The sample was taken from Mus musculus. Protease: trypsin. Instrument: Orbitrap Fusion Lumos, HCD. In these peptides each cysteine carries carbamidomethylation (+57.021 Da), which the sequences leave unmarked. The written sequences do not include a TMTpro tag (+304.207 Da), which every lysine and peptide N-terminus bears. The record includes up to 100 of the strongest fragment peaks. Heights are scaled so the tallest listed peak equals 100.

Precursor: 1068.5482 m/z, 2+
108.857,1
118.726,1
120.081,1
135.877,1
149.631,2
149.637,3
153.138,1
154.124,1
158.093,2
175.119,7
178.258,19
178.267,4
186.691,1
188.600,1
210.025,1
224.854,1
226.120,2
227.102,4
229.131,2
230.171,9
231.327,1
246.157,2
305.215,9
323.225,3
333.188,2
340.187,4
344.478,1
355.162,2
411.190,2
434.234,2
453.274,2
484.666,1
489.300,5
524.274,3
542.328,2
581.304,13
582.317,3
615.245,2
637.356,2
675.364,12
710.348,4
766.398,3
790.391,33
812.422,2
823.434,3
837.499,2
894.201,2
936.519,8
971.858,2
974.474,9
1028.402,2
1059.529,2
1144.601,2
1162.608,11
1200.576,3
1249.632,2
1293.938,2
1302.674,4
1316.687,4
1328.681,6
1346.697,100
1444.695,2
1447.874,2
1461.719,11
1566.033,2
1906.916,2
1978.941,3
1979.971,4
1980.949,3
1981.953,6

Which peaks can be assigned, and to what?
175.12 [y1 +R] | 246.16 [y2 +A] | 333.19 [y3 +S] | 434.23 [y4 +T] | 581.30 [y5 +F] | 710.35 [y6 +E] | 823.43 [y7 +L] | 936.52 [y8 +L] | 1162.61 [y10 +PE] | 1249.63 [y11 +S] | 1346.70 [y12 +P] | 1461.72 [y13 +D] | 489.30 [b2 +PS] | 675.36 [b4 +AD] | 790.39 [b5 +D] | 974.47 [b7 +PS] | 1200.58 [b9 +PE] | 158.09 [y1-NH3] | 229.13 [y2-NH3] | 524.27 [y9-H2O(2+)] | 1144.60 [y10-H2O] | 1328.68 [y12-H2O] | 1444.70 [y13-NH3] | 542.33 [b3-H2O] | 1059.53 [parent-H2O(2+)] | 227.10 [internal PE] | 340.19 [internal PEL] | 411.19 [internal PSPE] | 453.27 [internal PELL] | 582.32 [internal PELLE] | 637.36 [internal PSPELL] | 120.08 [imm F] | 305.22 [intact tag]

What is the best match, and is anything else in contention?
PSADDPSPELLEFTSAR
Probability: 99%